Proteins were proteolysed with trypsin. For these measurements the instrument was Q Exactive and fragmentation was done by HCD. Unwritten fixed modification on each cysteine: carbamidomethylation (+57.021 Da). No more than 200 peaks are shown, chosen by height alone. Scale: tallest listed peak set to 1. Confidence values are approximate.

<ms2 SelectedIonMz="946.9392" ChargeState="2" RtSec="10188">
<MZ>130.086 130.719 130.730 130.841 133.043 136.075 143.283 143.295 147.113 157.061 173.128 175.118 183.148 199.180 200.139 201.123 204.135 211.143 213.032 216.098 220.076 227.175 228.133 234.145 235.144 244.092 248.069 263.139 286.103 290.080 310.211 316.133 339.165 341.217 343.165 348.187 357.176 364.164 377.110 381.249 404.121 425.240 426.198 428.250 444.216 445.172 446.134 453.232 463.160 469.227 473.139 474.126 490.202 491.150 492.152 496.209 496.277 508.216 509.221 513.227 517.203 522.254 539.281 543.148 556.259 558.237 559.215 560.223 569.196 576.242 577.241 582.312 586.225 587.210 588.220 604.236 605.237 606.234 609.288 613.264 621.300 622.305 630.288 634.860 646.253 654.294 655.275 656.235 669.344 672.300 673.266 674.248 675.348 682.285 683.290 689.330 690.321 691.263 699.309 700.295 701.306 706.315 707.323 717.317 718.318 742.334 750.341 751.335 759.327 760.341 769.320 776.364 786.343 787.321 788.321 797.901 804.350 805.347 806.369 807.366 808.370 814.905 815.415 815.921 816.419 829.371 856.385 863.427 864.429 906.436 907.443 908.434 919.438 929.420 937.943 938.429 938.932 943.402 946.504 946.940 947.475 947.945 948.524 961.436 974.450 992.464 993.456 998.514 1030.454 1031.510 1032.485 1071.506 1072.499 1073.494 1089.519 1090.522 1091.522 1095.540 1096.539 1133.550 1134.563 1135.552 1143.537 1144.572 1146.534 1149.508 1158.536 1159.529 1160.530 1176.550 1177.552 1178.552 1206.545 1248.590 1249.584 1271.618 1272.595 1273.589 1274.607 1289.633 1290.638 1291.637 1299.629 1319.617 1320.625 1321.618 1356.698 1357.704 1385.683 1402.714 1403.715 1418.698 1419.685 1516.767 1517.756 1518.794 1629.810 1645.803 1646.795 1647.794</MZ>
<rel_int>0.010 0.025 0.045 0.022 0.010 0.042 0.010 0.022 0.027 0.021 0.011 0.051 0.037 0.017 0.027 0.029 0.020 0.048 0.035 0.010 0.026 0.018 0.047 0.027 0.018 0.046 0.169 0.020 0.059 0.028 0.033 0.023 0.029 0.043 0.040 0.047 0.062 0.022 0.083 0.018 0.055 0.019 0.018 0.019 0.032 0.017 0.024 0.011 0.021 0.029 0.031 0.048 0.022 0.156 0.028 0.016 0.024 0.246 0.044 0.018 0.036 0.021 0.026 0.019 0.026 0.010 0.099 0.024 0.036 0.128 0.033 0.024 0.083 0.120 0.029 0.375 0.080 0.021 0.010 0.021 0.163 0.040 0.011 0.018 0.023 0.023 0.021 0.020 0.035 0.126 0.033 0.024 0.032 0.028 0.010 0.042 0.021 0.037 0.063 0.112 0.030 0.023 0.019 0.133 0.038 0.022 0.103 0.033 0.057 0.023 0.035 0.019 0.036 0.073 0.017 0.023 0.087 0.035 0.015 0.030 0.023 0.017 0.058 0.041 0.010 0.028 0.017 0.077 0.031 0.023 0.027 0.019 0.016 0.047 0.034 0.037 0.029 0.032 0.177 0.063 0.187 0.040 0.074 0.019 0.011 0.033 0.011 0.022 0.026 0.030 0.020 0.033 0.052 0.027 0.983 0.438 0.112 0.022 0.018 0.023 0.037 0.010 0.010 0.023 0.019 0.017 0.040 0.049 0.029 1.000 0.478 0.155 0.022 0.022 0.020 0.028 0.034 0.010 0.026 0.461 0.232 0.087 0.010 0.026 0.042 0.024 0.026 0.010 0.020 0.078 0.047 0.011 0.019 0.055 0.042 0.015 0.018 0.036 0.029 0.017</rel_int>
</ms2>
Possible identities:
* SCENLLSPELEICNSK (99%)
Modified residues: only the fixed ones | Monoisotopic mass: 1891.8656 Da | Mass error: -0.9 ppm | Explained intensity: 71% | Bonds covered: 14 of 15 | Order not fixed by the main ion series: S1-C2
Ions assigned:
130.086  y1-17
133.043  imm(C(cam))
147.113  y1
173.128  internal LS-28
199.180  internal LL-28
200.139  internal NL-28
201.123  internal LS
216.098  internal EN-28
220.076  a2
227.175  internal LL
228.133  internal NL
234.145  y2
244.092  internal EN
248.069  b2
290.080  internal CE
339.165  internal ENL-18
341.217  internal NLL
348.187  y3
357.176  internal ENL
377.110  b3
404.121  internal CEN
428.250  internal NLLS
463.160  a4
469.227  internal PELE
473.139  b4-18
474.126  b4-17
490.202  y4-18
491.150  b4
492.152  b4 isotope
508.216  y4
509.221  y4 isotope
517.203  internal CENL
576.242  a5
577.241  a5 isotope
582.312  internal PELEI
586.225  b5-18
587.210  b5-17
604.236  b5
605.237  b5 isotope
606.234  b5 2nd isotope
621.300  y5
622.305  y5 isotope
689.330  a6
699.309  b6-18
700.295  b6-17
717.317  b6
718.318  b6 isotope
750.341  y6
786.343  b7-18
787.321  b7-17
788.321  b7-17 isotope
804.350  b7
805.347  b7 isotope
863.427  y7
864.429  y7 isotope
937.943  precursor-18^2
938.429  precursor-17^2
938.932  precursor-17^2 isotope
946.940  precursor^2
974.450  y8-18
992.464  y8
1030.454  b9
1071.506  y9-18
1072.499  y9-17
1073.494  y9-17 isotope
1089.519  y9
1090.522  y9 isotope
1091.522  y9 2nd isotope
1143.537  b10
1158.536  y10-18
1159.529  y10-17
1160.530  y10-17 isotope
1176.550  y10
1177.552  y10 isotope
1178.552  y10 2nd isotope
1271.618  y11-18
1289.633  y11
1290.638  y11 isotope
1291.637  y11 2nd isotope
1385.683  y12-17
1402.714  y12
1403.715  y12 isotope
1516.767  y13
1645.803  y14
1646.795  y14 isotope
1647.794  y14 2nd isotope